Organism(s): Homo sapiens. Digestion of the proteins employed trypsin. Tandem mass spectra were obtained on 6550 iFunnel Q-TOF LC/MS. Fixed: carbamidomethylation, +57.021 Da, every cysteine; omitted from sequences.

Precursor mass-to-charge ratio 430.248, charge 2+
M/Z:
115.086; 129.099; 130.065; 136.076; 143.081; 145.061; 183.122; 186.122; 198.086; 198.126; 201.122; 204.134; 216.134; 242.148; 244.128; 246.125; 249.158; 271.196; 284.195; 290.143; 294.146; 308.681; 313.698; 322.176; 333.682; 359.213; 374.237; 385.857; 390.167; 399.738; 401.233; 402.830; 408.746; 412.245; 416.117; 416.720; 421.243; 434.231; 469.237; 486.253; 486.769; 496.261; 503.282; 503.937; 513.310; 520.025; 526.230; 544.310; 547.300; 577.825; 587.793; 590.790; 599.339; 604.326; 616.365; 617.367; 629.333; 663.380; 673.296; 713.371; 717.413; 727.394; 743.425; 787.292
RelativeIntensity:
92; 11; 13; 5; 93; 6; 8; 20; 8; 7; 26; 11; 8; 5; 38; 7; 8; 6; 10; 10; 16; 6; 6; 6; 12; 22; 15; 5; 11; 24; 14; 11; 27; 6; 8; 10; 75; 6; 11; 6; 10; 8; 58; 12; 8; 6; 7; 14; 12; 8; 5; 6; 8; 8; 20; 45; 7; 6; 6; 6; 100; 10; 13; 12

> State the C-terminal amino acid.
It is lysine (K).

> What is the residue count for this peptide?
The peptide is 8 residues long.

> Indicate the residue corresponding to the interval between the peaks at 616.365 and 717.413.
The residue matching the gap of 101.048 is threonine (T), residue mass 101.048.

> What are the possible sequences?
[+43.0058]-VTLELGGK - 85%

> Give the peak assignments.
115.086 a_1; 143.081 b_1; 186.122 y_2-H2O; 204.134 y_2; 216.134 a_2; 244.128 b_2; 359.213 y_7++; 374.237 y_4; 421.243 precursor-H2O++; 486.253 b_4; 503.282 y_5; 599.339 b_5; 616.365 y_6; 717.413 y_7

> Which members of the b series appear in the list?
b1, b2, b4 and b5.

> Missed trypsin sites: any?
None present.

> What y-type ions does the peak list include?
y2, y4, y5, y6 and y7.